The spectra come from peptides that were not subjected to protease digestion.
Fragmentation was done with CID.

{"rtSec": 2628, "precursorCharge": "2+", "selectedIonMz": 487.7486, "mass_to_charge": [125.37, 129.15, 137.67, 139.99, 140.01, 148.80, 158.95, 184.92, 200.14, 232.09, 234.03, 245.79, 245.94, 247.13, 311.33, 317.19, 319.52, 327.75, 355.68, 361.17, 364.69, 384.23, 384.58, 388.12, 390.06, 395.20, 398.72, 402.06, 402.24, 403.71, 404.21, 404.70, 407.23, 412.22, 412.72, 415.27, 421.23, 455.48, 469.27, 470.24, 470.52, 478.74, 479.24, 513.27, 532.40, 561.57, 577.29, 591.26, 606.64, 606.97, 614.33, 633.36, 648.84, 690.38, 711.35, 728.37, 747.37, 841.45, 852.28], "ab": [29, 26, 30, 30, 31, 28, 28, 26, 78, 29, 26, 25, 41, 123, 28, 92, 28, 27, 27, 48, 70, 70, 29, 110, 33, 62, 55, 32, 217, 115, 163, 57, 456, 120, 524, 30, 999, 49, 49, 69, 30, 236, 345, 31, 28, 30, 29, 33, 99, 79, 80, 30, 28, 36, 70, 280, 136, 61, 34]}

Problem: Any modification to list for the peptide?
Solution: No modification to report.

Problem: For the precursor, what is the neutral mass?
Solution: 973.483 Da [(m/z − 1.00728) × 2].

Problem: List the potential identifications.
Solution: {"NLRETNLD": 0.99}

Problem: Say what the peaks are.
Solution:
200.14 → a2
247.13 → y2
355.68 → b6-H2O(2+)
361.17 → y3
364.69 → b6(2+)
384.23 → b3
412.22 → b7-H2O(2+)
412.72 → b7-NH3(2+)
421.23 → b7(2+)
478.74 → p-H2O(2+)
479.24 → p-NH3(2+)
513.27 → b4
591.26 → y5
614.33 → b5
711.35 → b6-NH3
728.37 → b6
747.37 → y6
841.45 → b7

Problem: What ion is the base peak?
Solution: That's b7(2+) at m/z 421.23, in other words the first 7 residues (NLRETNL), charge 2+.

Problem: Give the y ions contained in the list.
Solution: y2, y3, y5 and y6.

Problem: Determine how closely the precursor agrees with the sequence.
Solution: The error is -0.2 ppm, given a calculated m/z of 487.7487.

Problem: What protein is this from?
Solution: Vimentin (VIM, P08670), residues 422 to 429.